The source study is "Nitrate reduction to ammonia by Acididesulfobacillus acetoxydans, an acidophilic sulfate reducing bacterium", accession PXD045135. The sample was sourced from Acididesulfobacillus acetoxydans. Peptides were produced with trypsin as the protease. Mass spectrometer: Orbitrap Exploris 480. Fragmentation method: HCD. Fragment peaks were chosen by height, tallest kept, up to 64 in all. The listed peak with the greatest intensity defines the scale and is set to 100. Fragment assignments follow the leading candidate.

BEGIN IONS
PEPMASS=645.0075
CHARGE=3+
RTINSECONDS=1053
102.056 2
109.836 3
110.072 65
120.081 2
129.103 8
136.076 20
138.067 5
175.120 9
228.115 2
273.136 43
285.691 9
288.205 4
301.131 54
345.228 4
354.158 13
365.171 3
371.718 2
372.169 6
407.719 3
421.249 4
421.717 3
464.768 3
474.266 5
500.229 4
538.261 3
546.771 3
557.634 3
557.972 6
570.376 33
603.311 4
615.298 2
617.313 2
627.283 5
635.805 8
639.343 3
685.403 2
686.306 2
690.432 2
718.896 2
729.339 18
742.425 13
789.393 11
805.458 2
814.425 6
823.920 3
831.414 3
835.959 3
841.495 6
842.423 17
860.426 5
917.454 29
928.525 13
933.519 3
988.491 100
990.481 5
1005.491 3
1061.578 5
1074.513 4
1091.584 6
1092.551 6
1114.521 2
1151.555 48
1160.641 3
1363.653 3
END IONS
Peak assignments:
- y1 +R, 175.120
- y2 +I, 288.205
- y5 +PGK, 570.376
- y5++, 285.691
- y6 +D, 685.403
- y7 +G, 742.425
- y7++, 371.718
- y8 +V, 841.495
- y8++, 421.249
- y9 +S, 928.525
- y9++, 464.768
- y10 +Y, 1091.584
- b5, 615.298
- b6 +N, 729.339
- b6++, 365.171
- b7 +I, 842.423
- b7++, 421.717
- b8 +Y, 1005.491
- b9++ +S, 546.771
- b12 +VGD, 1363.653
- y15-H2O++, 814.425
- b9-H2O, 1074.513
- imm(E), 102.056
- imm(Y), 136.076
Proposed peptides:
#1 MRPTENIYSVGDPGKIR, probability 99%
Mods: none
Elemental formula: C83H137N25O26S
Monoisotopic mass: 1931.9887 Da
Precursor mass error: +6.2 ppm
Explained intensity: 28%
Cleavages seen: 10 of 16
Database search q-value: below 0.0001
Protein's organism: Acididesulfobacillus acetoxydans
Measured neutral mass: 1932.001 Da
Order not shown by the fragments: M1-E5, P13-K15
Probably co-isolated: HYAGAWEEAVR/2 at m/z 644.81, with b2 301.131, y3 345.228, b3 372.169, b5 500.229, y5 603.311, b6 686.306, y6 789.393, y7 860.426, y8 917.454, y9 988.491, y10 1151.555